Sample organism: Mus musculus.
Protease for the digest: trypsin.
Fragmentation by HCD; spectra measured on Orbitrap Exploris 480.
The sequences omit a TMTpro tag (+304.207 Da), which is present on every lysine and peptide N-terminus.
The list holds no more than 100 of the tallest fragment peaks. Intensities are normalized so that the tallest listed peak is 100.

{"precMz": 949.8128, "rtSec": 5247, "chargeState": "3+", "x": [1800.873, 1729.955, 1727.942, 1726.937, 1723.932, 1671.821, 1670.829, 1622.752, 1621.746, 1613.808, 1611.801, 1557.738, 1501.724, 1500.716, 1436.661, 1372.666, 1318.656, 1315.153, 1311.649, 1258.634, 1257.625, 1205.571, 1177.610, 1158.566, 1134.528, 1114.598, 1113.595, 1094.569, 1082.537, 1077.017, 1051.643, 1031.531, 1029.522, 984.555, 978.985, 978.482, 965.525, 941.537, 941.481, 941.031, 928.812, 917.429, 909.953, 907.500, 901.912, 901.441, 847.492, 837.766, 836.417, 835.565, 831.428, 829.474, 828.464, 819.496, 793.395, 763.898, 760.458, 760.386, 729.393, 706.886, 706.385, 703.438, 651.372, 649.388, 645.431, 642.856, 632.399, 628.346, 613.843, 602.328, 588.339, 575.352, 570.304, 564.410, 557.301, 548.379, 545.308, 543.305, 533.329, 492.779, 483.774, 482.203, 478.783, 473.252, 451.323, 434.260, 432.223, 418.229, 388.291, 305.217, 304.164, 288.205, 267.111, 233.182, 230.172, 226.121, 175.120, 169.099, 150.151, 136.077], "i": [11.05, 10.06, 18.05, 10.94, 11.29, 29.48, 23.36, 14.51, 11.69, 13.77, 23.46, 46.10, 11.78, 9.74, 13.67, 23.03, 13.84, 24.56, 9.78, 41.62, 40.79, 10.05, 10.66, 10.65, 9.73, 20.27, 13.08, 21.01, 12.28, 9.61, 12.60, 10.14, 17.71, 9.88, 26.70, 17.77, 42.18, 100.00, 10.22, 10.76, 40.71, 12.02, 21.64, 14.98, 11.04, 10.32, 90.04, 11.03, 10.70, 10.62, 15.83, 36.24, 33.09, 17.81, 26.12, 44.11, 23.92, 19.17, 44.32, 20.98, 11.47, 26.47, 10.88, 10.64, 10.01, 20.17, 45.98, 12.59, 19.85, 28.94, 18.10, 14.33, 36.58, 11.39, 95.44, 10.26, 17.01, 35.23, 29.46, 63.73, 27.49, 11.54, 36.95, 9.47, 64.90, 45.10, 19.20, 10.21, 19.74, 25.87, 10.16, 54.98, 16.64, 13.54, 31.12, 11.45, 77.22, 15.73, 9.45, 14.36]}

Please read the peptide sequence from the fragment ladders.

The precursor m/z of 949.8128 at charge 3+ translates to a neutral mass of 2846.417 Da.

We read the y series from the C-terminus, starting from water plus a proton (19.018):
y1 175.120: +156.102 = R
y2 304.164: +129.044 = E
y3 432.223: +128.059 = Q
y4 545.308: +113.085 = L/I
y6 793.395: +248.087 = a gap consistent with M(+15.99) + T
y8 1029.522: +236.127 = a gap consistent with H + V
y9 1158.566: +129.044 = E
y11 1436.661: +278.095 = a gap consistent with D + Y, or F + M, or M + M(+15.99)
y13 1621.746: +185.085 = a gap consistent with A + N, or G + Q
From the final y ion to the full peptide (MH+): 1225.68 = an unread stretch

From the N-terminus, the b series, with one proton (1.007) as its origin:
b1 434.260: +433.253 = E with the terminal +304.21
b2 533.329: +99.069 = V
b3 632.399: +99.070 = V
b4 703.438: +71.039 = A
b5 760.458: +57.020 = G
b6 847.492: +87.034 = S
b7 984.555: +137.063 = H
b8 1113.595: +129.040 = E

From b 1113.595, y 1621.746 and the neutral mass: 113.09 = L/I

The steps fix EVVAGSHEL[185.085][278.095]E[236.127][248.087]LQER, where a mass stands for residues that they leave open. Mass does not tell L from I, so L stands for either.

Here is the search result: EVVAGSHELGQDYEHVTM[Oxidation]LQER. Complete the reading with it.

185.085: GQ, 185.080 by calculation
278.095: DY, 278.090 by calculation
236.127: HV, 236.127 by calculation
248.087: TM[Oxidation], 248.083 by calculation
Calculated mass 2846.383 Da; observed 2846.417 Da.

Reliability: 0.99
Fragment matches: 175.120 -> y_1; 304.164 -> y_2; 432.223 -> y_3; 545.308 -> y_4; 793.395 -> y_6; 1029.522 -> y_8; 1158.566 -> y_9; 1436.661 -> y_11; 1621.746 -> y_13; 434.260 -> b_1; 533.329 -> b_2; 632.399 -> b_3; 703.438 -> b_4; 760.458 -> b_5; 847.492 -> b_6; 984.555 -> b_7; 492.779 -> b_7^2; 1113.595 -> b_8; 557.301 -> b_8^2; 613.843 -> b_9^2; 706.385 -> b_11^2; 763.898 -> b_12^2; 909.953 -> b_14^2; 978.482 -> b_15^2; 628.346 -> y_5-CH4SO; 729.393 -> y_6-CH4SO; 828.464 -> y_7-CH4SO; 965.525 -> y_8-CH4SO; 1094.569 -> y_9-CH4SO; 1257.625 -> y_10-CH4SO; 1372.666 -> y_11-CH4SO; 1500.716 -> y_12-CH4SO; 1557.738 -> y_13-CH4SO; 1670.829 -> y_14-CH4SO; 829.474 -> b_6-H2O; 483.774 -> b_7-H2O^2; 1800.873 -> b_14-H2O; 901.441 -> b_14-NH3^2; 819.496 -> a_6; 136.077 -> imm(Y); 305.217 -> intact tag; 978.985 -> b_15^2 13C; 1258.634 -> y_10-CH4SO 13C; 1501.724 -> y_12-CH4SO 13C; 1622.752 -> y_13 13C; 1671.821 -> y_14-CH4SO 13C